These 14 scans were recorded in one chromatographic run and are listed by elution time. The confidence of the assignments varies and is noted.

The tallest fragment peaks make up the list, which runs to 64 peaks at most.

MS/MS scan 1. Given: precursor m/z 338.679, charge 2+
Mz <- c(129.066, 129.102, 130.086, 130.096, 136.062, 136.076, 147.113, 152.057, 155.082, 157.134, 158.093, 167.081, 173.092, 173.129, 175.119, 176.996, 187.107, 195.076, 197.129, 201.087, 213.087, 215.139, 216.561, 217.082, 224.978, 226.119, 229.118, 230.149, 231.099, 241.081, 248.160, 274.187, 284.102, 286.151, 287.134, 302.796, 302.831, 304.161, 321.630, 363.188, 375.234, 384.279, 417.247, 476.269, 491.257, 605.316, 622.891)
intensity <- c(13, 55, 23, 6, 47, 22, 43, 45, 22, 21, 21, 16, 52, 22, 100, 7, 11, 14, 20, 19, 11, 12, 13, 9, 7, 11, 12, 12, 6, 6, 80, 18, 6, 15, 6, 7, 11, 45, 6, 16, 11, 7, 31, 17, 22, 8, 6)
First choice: not identified

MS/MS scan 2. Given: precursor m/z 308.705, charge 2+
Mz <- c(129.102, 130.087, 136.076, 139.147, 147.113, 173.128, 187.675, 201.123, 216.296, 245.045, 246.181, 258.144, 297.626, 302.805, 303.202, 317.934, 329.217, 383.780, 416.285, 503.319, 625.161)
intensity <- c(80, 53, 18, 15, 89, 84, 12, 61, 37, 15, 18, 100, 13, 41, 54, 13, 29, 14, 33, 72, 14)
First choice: unassigned

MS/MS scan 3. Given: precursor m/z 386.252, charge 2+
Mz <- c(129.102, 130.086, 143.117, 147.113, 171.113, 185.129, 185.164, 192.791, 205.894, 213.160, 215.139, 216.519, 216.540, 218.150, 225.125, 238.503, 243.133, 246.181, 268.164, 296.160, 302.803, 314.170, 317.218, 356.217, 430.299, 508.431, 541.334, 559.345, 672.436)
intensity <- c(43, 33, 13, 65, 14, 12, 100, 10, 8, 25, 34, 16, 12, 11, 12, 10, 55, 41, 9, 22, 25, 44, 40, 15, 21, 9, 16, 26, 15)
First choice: VIEIAVK
Probability correct: 98%
Peak identities:
- y1-H2O, 129.102
- y1-NH3, 130.086
- int. AV-CO, 143.117
- y1, 147.113
- int. AV, 171.113
- int. IA, 185.129
- a2, 185.164
- b2, 213.160
- int. IE-CO, 215.139
- int. IE-H2O, 225.125
- int. IE, 243.133
- y2, 246.181
- int. EIA-H2O, 296.160
- int. EIA, 314.170
- y3, 317.218
- int. IEI, 356.217
- y4, 430.299
- y5-H2O, 541.334
- y5, 559.345

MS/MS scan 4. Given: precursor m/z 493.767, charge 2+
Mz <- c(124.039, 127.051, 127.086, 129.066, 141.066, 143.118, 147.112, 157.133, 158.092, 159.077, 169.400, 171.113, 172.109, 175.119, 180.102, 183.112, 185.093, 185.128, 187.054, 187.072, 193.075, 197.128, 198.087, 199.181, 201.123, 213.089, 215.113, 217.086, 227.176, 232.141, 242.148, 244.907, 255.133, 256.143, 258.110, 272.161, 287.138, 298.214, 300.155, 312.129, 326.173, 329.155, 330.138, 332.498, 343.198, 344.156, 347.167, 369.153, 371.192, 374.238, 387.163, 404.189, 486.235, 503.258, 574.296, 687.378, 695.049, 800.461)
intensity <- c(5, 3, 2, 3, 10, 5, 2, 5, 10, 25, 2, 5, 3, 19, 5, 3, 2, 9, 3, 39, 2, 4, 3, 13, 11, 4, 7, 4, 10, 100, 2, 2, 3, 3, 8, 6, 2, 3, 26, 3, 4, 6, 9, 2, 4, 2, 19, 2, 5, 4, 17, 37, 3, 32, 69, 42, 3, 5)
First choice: none found

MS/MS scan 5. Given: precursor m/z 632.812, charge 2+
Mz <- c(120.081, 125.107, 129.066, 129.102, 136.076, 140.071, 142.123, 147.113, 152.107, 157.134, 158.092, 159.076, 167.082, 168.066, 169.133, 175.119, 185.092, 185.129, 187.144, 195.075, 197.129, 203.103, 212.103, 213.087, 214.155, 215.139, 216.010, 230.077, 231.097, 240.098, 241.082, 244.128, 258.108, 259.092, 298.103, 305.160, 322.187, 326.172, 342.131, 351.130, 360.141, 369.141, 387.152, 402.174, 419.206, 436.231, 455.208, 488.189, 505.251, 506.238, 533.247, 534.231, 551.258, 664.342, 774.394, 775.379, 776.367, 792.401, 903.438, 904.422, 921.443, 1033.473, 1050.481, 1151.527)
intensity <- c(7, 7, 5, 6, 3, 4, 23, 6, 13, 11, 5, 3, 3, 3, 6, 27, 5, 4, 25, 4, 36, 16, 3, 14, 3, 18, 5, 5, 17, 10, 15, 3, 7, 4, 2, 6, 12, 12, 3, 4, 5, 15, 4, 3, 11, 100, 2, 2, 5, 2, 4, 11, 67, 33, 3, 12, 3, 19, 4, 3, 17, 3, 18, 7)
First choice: unidentified

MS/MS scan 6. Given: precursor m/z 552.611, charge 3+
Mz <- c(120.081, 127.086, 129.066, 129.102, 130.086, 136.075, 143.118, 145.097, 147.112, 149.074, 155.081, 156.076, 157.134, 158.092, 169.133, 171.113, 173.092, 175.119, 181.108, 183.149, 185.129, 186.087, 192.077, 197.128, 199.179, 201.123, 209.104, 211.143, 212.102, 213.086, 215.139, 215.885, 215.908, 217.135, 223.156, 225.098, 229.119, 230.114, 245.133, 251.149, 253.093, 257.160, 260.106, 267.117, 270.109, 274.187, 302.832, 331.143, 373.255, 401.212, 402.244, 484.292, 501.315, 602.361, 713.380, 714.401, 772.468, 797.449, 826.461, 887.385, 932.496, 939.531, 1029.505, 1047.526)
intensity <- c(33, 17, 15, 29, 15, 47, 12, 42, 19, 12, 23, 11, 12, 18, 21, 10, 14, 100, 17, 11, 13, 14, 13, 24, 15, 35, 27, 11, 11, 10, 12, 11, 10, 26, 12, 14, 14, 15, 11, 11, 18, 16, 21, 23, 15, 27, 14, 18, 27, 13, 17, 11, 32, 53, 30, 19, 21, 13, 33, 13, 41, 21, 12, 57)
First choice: QDKEYGVSRGVDFR
Probability correct: 35%
Runners-up: something else [65%]
Peak identities:
- Imm-F, 120.081
- Imm-Y, 136.075
- y1-NH3, 158.092
- y1, 175.119

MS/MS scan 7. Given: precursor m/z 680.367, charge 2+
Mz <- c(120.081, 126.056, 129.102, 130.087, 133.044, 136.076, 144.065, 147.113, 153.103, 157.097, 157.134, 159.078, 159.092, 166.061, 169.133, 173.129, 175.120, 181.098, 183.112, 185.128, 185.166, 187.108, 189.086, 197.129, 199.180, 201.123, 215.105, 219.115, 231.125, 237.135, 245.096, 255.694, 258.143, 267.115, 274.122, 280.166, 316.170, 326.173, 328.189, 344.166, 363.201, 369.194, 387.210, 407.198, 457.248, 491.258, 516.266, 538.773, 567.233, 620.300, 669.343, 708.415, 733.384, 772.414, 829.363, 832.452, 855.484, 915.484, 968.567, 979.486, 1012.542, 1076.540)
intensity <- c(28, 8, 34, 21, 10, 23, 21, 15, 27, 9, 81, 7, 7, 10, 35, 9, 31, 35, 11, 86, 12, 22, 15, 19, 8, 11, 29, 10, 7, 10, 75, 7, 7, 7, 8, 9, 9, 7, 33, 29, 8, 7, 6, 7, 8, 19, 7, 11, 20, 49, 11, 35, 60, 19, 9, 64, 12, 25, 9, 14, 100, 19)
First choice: no peptide assigned

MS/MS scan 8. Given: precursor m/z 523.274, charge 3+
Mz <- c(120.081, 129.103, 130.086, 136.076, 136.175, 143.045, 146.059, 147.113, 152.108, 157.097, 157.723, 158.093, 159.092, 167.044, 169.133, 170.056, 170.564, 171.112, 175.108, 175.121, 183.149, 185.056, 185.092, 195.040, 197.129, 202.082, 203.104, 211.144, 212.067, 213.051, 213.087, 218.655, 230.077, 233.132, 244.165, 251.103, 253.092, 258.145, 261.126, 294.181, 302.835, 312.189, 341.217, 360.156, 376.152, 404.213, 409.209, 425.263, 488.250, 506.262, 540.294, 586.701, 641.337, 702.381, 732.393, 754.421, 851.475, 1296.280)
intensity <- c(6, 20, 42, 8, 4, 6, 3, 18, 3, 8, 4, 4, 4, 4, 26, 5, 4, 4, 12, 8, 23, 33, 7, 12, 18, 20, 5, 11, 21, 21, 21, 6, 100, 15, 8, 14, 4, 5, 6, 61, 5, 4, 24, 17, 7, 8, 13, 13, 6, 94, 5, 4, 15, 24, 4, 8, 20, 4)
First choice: unknown
Part of the spectrum fits: M[Oxidation]IDTQLPLTDLHR, 3+, precursor 523.61. Ions: b2 261.126, b3 376.152, y3 425.263, y5 641.337, y6 754.421, y7 851.475

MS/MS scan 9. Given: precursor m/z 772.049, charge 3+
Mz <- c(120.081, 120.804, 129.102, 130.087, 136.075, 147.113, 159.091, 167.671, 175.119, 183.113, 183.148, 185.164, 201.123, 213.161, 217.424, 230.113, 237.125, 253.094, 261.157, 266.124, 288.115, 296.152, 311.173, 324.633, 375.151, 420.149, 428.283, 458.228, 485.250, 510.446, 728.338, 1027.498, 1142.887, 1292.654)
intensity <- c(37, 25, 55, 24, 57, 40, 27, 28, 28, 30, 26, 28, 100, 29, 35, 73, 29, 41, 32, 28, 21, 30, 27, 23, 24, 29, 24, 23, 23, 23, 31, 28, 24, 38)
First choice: EVTQLVMSTADIAVQGGEHSNK
Probability correct: 60%
Runners-up: something else [40%]
Peak identities:
- y1-H2O, 129.102
- y1-NH3, 130.087
- y1, 147.113
- a2, 201.123
- y2, 261.157
- int. STAD, 375.151
- b4, 458.228
- y4, 485.250
- y7, 728.338
- b20^2, 1027.498

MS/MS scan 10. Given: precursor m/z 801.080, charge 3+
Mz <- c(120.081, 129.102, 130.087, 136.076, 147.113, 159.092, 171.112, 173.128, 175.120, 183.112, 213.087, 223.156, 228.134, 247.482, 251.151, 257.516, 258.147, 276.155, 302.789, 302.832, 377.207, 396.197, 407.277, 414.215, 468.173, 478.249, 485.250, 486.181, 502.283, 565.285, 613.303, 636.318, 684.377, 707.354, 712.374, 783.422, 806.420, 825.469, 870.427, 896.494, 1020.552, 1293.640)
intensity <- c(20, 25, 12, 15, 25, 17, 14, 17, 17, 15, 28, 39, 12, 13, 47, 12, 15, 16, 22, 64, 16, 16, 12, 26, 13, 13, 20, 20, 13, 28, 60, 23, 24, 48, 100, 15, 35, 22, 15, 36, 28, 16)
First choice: unidentified

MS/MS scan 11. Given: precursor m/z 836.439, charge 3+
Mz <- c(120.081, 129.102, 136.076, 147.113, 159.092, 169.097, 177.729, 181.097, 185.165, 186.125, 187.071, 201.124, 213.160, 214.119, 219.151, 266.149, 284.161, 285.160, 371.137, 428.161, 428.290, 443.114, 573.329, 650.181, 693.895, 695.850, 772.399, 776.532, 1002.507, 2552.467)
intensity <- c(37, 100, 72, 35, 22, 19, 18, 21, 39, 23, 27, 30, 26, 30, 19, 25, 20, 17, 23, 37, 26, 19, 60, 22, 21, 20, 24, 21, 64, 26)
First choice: no confident match

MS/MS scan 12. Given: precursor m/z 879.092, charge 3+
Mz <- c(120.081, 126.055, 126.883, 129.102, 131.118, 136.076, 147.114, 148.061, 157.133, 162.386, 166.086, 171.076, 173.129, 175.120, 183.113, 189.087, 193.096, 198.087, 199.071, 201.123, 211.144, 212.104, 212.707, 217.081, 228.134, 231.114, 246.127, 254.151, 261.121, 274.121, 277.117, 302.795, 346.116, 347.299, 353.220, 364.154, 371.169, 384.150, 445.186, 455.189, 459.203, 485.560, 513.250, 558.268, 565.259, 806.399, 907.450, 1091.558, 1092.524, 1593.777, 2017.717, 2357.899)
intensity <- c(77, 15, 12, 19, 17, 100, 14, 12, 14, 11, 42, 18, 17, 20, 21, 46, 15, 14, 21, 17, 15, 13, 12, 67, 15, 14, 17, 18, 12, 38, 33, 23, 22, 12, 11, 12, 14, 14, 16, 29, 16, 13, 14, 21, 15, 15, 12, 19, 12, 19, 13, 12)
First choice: unknown

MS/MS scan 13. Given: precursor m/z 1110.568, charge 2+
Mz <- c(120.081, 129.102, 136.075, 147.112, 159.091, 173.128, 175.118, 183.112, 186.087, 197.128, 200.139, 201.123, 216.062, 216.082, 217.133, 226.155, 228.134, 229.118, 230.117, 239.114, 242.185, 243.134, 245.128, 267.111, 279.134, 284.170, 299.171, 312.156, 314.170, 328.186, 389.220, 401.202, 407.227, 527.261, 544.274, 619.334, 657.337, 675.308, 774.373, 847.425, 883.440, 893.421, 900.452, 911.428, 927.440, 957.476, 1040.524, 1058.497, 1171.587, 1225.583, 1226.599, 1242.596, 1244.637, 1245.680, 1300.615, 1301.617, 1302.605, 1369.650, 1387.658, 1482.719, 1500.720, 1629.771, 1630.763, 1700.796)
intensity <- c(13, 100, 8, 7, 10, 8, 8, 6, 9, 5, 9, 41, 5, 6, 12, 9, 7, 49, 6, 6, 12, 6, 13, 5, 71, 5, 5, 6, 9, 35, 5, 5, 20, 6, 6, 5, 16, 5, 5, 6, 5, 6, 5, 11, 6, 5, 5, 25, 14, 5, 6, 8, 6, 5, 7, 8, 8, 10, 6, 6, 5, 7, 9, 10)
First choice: unknown

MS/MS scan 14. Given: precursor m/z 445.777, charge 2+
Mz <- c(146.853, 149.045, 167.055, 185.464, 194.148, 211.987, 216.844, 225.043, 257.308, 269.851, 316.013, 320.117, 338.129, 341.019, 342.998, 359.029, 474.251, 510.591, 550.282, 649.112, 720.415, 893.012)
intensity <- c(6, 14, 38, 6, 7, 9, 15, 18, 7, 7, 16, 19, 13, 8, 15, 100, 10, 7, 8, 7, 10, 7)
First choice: not identified

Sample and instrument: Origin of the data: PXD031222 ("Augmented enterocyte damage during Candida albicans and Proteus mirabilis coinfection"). The study covers Candida albicans and Proteus mirabilis HI4320. Proteins were digested with trypsin. Run on Q Exactive HF.